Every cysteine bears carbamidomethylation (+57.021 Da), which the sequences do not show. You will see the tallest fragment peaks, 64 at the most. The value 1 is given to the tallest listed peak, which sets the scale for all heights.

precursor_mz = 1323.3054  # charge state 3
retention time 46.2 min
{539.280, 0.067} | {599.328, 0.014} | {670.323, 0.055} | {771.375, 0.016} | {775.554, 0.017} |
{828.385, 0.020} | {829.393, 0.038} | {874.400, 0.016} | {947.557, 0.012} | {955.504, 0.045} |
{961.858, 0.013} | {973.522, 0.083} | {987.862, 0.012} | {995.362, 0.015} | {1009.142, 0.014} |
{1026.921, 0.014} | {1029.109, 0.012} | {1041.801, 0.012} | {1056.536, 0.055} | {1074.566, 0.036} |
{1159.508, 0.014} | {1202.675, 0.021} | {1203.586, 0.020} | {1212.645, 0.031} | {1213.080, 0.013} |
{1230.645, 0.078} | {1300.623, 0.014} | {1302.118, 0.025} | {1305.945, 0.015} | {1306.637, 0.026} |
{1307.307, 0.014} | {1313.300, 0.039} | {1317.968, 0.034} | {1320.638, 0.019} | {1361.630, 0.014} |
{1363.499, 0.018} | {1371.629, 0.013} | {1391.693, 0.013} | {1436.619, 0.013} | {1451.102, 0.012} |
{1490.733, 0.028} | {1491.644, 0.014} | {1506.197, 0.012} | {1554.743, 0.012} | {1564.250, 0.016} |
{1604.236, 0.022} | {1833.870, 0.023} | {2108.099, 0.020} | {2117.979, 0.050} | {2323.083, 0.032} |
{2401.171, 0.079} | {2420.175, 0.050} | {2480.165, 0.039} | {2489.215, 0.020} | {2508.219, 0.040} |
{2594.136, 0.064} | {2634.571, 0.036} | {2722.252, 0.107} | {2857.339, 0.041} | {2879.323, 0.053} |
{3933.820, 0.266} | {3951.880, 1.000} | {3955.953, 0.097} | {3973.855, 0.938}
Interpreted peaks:
973.522  b9
1230.645  b12
539.280  y4
2879.323  b29-NH3
2420.175  b24
955.504  b9-H2O
1074.566  b10
1212.645  b12-H2O
2489.215  b25-H2O
599.328  b6-H2O
Best candidate: ITTTSIEQVTGVQNGTSESNASTLSGANFDLGTM[Oxidation]YQTK (tentative, 60%)
Precursor neutral mass: 3966.894 Da

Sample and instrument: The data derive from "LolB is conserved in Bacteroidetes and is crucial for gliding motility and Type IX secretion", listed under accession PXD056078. Taxonomy: Flavobacterium johnsoniae. Outer membrane fractions of Flavobacterium johnsoniae wild type and lolA1 or lolB1 deletion strains grown in rich CYE medium were compared by label-free proteomics. The aim was to see which outer membrane proteins and lipoproteins, especially gliding and Type IX secretion components, depend on LolA1 and LolB1. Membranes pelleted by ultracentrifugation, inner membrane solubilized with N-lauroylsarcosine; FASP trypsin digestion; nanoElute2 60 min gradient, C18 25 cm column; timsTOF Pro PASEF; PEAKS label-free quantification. The peptides result from digestion with trypsin. Instrument = timsTOF Pro.